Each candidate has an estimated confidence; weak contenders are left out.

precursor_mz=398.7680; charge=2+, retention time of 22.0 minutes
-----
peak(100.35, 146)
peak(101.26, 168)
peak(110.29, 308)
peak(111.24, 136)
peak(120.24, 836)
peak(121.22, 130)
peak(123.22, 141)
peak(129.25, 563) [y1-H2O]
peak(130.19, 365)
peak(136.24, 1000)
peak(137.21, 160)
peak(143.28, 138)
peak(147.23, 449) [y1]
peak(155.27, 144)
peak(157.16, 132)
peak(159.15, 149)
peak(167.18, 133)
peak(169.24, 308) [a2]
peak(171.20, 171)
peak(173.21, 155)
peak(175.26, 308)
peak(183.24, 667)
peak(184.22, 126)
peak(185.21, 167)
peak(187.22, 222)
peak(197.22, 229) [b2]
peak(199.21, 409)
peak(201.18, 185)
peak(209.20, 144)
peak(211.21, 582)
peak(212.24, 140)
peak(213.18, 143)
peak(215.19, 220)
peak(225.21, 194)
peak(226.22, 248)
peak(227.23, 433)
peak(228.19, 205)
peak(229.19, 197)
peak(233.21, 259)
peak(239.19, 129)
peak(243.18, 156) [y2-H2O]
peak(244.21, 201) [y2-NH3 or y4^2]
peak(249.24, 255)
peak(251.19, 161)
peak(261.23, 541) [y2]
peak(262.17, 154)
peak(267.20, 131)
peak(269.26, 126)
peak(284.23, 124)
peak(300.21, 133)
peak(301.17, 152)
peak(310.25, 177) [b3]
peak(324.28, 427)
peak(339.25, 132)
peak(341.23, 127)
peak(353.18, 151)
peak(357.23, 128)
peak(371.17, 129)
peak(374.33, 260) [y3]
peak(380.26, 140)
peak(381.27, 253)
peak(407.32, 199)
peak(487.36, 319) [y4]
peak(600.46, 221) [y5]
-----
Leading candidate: VPLLLNK
Posterior probability: 95%
Modifications: none
Calculated mass: 795.5218 Da
Explained intensity: 22%
Cleavages seen: 5 of 6
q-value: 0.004
Species: Apis mellifera
Observed mass: 795.521 Da
Order not shown by the fragments: V1-P2

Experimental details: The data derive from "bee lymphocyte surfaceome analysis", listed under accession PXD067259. organism=Apis mellifera. For digestion, trypsin was used. Data were collected with HCD fragmentation on Orbitrap Exploris 240. Fragments were measured at unit resolution, so match them within 0.5 m/z.